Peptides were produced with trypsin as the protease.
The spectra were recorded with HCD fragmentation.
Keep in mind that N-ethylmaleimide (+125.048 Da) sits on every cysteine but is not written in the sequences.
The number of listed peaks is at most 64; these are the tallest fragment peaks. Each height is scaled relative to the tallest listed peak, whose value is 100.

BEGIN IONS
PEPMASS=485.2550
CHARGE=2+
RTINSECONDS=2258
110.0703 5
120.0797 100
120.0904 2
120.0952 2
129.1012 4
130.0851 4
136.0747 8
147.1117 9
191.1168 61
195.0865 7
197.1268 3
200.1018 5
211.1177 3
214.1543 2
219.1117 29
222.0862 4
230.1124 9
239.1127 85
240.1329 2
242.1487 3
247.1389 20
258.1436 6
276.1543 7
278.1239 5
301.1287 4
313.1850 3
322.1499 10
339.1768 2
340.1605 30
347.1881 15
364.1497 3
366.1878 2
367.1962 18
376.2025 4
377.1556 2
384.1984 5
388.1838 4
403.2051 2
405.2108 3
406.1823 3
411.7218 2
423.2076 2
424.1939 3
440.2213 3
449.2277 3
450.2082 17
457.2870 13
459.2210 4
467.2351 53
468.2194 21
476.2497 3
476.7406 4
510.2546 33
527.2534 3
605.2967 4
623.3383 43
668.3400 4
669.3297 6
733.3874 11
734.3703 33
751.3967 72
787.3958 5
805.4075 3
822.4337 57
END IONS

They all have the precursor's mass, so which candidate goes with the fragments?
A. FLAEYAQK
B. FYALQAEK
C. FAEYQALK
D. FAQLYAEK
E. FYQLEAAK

D, i.e. FAQLYAEK. Counting the matched b and y ions gives 3 for A, 5 for B, 6 for C, 10 for D and 3 for E.

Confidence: near certain
Interpreted peaks: imm. F 120.0797, y1-H2O 129.1012, y1-NH3 130.0851, imm. Y 136.0747, y1 147.1117, a2 191.1168, internal AQ 200.1018, internal QL-CO 214.1543, b2 219.1117, internal QL 242.1487, y2-H2O 258.1436, y2 276.1543, internal AQL 313.1850, y3 347.1881, internal YAE 364.1497, y6-H2O^2 367.1962, y6^2 376.2025, y7-NH3^2 403.2051, internal QLY 405.2108, y7^2 411.7218, prec-H2O^2 476.2497, prec-NH3^2 476.7406, y4 510.2546, y5 623.3383, y6-H2O 733.3874, y6-NH3 734.3703, y6 751.3967, y7-NH3 805.4075, y7 822.4337